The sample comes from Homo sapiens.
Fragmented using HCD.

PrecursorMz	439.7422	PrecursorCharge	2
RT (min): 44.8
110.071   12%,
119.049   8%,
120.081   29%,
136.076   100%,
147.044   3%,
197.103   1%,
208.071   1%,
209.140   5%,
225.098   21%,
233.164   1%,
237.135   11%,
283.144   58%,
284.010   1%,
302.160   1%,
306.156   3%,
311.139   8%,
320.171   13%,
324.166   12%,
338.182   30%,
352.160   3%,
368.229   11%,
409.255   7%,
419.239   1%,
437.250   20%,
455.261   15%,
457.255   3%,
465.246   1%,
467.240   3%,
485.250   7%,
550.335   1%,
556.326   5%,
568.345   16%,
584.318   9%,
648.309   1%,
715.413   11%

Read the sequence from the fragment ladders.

Precursor m/z 439.7422, charge 2+, neutral mass 877.470 Da.

y ions read from the C-terminal end; the starting point is water plus a proton (19.018):
y? 368.229: +349.211 = residues not identified by this step
y? 455.261: +87.032 = S
y? 568.345: +113.084 = L/I
y? 715.413: +147.068 = F
From the last y ion to the whole peptide (MH+): 163.06 = Y

b ions: N-terminus first, starting mass one proton (1.007):
b2 311.139: +310.132 = possibly F + Y (order not shown)
b? 648.309: +337.170 = residues not identified by this step
Spacing between the final b ion and MH+ minus water: 212.16 = possibly L/I + V (order not shown)

The complement of y 368.229 lies 137.05 from b 648.309: H

Combined: YFLSH<gap 212.16>. These steps give only the mass of each gap. Each L may be isoleucine.

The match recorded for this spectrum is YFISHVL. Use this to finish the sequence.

Gap 212.16 -> VL (212.152)
Total: 877.470 Da calculated, 877.470 Da from the precursor.

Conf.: very high, 99%
Interpreted peaks:
mz,ion
136.076,immonium Y
283.144,a2
338.182,ISH internal
120.081,immonium F
225.098,SH internal
437.250,y4-H2O
568.345,y5
455.261,y4
320.171,ISH-H2O internal
110.071,immonium H
324.166,SHV internal
368.229,y3
237.135,HV internal
715.413,y6
311.139,b2
485.250,FISH internal
209.140,HV-CO internal
306.156,SHV-H2O internal
197.103,SH-CO internal
648.309,b5
550.335,y5-H2O